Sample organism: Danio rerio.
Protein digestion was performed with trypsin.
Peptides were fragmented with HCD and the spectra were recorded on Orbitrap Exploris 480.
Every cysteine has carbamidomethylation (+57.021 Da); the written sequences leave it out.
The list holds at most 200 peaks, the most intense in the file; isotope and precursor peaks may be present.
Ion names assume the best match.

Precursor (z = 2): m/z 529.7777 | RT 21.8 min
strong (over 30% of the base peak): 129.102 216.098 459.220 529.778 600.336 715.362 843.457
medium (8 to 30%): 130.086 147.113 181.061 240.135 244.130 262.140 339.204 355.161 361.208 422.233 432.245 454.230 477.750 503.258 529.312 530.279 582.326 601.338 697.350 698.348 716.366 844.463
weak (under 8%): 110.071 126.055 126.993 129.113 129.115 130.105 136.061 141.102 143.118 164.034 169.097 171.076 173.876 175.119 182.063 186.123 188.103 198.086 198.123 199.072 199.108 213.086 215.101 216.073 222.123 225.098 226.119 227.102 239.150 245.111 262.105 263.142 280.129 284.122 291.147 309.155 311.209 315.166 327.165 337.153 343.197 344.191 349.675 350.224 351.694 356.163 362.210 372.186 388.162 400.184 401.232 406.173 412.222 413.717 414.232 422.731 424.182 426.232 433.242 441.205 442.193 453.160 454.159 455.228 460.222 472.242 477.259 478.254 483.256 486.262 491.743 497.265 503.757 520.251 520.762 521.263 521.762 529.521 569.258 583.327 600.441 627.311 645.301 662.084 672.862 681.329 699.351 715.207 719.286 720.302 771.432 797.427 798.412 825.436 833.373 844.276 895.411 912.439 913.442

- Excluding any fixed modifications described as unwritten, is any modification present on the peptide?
  Nope.

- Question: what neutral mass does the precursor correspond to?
  In daltons, 1057.541, from (m/z − 1.00728) × 2.

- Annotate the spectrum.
  147.11 (y1); 262.14 (y2); 361.21 (y3); 432.25 (y4); 600.34 (y6); 715.36 (y7); 843.46 (y8); 422.23 (y8 2+); 486.26 (y9 2+); 216.10 (b2); 344.19 (b3); 459.22 (b4); 627.31 (b6); 698.35 (b7); 349.68 (b7 2+); 912.44 (b9); 129.10 (y1-H2O); 130.09 (y1-NH3); 244.13 (y2-H2O); 245.11 (y2-NH3); 343.20 (y3-H2O); 414.23 (y4-H2O); 582.33 (y6-H2O); 697.35 (y7-H2O); 413.72 (y8-NH3 2+); 477.26 (y9-H2O 2+); 477.75 (y9-NH3 2+); 198.09 (b2-H2O); 199.07 (b2-NH3); 327.17 (b3-NH3); 441.21 (b4-H2O); 442.19 (b4-NH3); 895.41 (b9-NH3); 188.10 (a2); 521.26 (precursor-NH3 2+); 529.78 (precursor 2+); 141.10 (int(PA-CO)); 169.10 (int(PA)); 213.09 (int(DP)); 215.10 (int(VD)); 240.14 (int(PAA)); 284.12 (int(DPA)); 339.20 (int(PAAV)); 355.16 (int(DPAA)); 372.19 (int(QKD)); 412.22 (int(KDPA)); 454.23 (int(PAAVD)); 263.14 (y2 13C); 356.16 (int(DPAA) 13C); 362.21 (y3 13C); 422.73 (y8 2+ 13C); 460.22 (b4 13C); 478.25 (y9-NH3 2+ 13C); 521.76 (precursor-NH3 2+ 13C); 530.28 (precursor 2+ 13C); 583.33 (y6-H2O 13C); 601.34 (y6 13C); 699.35 (b7 13C); 716.37 (y7 13C); 844.46 (y8 13C); 913.44 (b9 13C)

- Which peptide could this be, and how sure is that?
  SQKDPAAVDK
Est. probability: 0.99